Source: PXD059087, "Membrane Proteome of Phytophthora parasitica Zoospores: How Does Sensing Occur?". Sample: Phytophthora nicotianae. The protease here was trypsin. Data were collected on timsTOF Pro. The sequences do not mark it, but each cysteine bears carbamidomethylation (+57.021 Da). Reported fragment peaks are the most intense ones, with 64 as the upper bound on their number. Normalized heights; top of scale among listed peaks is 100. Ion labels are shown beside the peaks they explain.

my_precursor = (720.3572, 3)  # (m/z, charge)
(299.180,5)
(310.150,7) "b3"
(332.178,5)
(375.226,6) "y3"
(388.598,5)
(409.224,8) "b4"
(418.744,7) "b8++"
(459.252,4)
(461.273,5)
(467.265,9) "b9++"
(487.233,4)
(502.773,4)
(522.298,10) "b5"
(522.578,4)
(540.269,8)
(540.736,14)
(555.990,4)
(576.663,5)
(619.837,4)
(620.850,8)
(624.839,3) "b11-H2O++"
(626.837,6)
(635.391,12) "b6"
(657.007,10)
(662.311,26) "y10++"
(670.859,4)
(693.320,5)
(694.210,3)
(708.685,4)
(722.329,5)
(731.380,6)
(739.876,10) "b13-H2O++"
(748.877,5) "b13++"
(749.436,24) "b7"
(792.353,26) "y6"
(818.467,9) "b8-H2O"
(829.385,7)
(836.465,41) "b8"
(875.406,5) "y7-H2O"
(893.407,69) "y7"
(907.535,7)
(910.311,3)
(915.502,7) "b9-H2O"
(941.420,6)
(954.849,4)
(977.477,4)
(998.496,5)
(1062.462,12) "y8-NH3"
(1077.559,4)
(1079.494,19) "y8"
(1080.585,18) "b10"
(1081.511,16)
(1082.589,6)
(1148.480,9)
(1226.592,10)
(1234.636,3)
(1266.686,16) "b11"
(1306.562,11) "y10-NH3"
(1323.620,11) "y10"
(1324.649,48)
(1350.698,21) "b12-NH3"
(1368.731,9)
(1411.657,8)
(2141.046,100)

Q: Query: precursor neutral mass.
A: Result 2158.050 Da; calc: (m/z − 1.00728) × 3.

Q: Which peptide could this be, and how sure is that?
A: TAHVLLNSPFWTECQLDK
Assignment confidence: confident, 99%
Competing matches: none

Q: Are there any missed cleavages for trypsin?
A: There are none.

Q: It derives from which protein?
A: 5'-nucleotidase (L914_03421, W2NWC8), residues 268 to 285 (other genes whose proteins hold it: 3).

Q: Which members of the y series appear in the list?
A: y3, y6, y7, y8 and y10.